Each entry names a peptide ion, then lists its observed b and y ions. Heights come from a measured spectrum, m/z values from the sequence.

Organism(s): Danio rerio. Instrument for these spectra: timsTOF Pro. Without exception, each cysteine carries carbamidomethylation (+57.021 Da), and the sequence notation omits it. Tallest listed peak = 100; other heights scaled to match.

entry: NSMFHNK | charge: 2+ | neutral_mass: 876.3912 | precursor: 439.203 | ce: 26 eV
mz	Rel. Int.	ion
333.123	100	b3
398.215	54	y3
617.250	49	b5
731.293	39	b6
545.283	35	y4
676.324	29	y5
261.156	19	y2
480.191	19	b4
763.356	19	y6
//

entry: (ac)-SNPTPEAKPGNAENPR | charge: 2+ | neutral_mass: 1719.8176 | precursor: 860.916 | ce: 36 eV
mz	Rel. Int.	ion
386.215	100	y3
515.257	98	y4
1182.586	95	y11
1279.639	71	y12
586.294	60	y5
757.359	60	y7
982.506	50	y9
739.326	48	b7
341.146	45	b3
442.193	33	b4
854.411	26	y8
1206.575	26	b12
539.246	21	b5
//

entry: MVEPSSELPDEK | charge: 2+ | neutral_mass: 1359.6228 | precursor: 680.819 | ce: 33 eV
mz	Rel. Int.	ion
488.235	100	y4
1001.479	82	y9
817.394	65	y7
360.159	62	b3
601.319	49	y5
760.318	41	b7
904.426	41	y8
276.155	39	y2
1130.521	37	y10
391.182	33	y3
231.116	29	b2
873.402	29	b8
730.362	27	y6
457.212	22	b4
1085.482	16	b10
1229.590	7	y11
//

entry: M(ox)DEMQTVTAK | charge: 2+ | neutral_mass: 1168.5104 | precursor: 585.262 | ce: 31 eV
mz	Rel. Int.	ion
519.314	100	y5
263.070	76	b2
778.413	68	y7
523.153	65	b4
647.372	61	y6
392.112	56	b3
907.455	55	y8
319.198	48	y3
418.266	48	y4
651.211	48	b5
851.327	32	b7
1022.482	15	y9
952.375	13	b8
//

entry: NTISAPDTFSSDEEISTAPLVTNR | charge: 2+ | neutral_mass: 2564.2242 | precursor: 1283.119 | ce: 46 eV
mz	Rel. Int.	ion
329.182	100	b3
1034.479	100	b10
216.098	93	b2
602.362	93	y5
390.210	87	y3
489.278	83	y4
699.415	81	y6
871.500	81	y8
770.452	80	y7
416.214	78	b4
947.447	72	b9
487.251	44	b5
1071.616	44	y10
289.162	37	y2
699.331	33	b7
1444.728	33	y13
800.378	28	b8
958.532	19	y9
1694.739	19	b16
//

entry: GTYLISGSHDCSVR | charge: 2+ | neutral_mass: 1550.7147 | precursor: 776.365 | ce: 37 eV
mz	Rel. Int.	ion
322.140	100	b3
435.224	73	b4
1004.421	53	y9
548.308	48	b5
1117.505	46	y10
860.368	31	y7
361.219	30	y3
521.250	28	y4
773.336	27	y6
917.389	26	y8
636.277	15	y5
1230.590	12	y11
//

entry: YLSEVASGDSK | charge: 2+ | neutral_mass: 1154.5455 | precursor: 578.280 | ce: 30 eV
mz	Rel. Int.	ion
879.405	100	y9
663.331	63	y7
564.262	52	y6
493.229	43	b4
493.225	39	y5
663.335	23	b6
792.373	22	y8
406.193	21	y4
277.155	20	b2
992.490	13	y10
592.298	12	b5
234.145	10	y2
364.187	9	b3
349.172	6	y3
807.388	6	b8
//

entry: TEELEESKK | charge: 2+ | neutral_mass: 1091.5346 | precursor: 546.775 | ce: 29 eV
mz	Rel. Int.	ion
620.325	100	y5
360.140	89	b3
862.452	79	y7
362.240	77	y3
231.098	74	b2
491.282	58	y4
733.409	49	y6
473.224	25	b4
991.494	17	y8
//

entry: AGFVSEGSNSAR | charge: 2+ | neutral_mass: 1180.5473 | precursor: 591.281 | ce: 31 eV
mz	Rel. Int.	ion
591.284	100	y6
807.359	72	y8
720.327	47	y7
591.277	41	b6
375.203	26	b4
276.134	26	b3
447.231	21	y4
462.235	20	b5
534.263	19	y5
648.299	17	b7
1053.496	17	y10
246.156	16	y2
906.428	16	y9
1110.517	7	y11
333.188	6	y3
//

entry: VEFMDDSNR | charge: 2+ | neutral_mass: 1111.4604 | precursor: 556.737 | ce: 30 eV
mz	Rel. Int.	ion
606.248	100	y5
884.357	71	y7
491.221	54	y4
737.288	37	y6
737.281	28	b6
229.118	27	b2
1013.399	17	y8
376.187	16	b3
376.194	14	y3
289.162	12	y2
507.227	10	b4
622.254	7	b5
//

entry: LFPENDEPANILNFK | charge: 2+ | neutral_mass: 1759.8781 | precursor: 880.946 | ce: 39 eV
mz	Rel. Int.	ion
261.160	100	b2
916.525	89	y8
1045.568	75	y9
1160.595	75	y10
294.181	65	y2
408.224	63	y3
716.325	56	b6
358.213	54	b3
521.308	54	y4
634.392	42	y5
487.255	15	b4
819.472	15	y7
748.435	14	y6
845.368	13	b7
//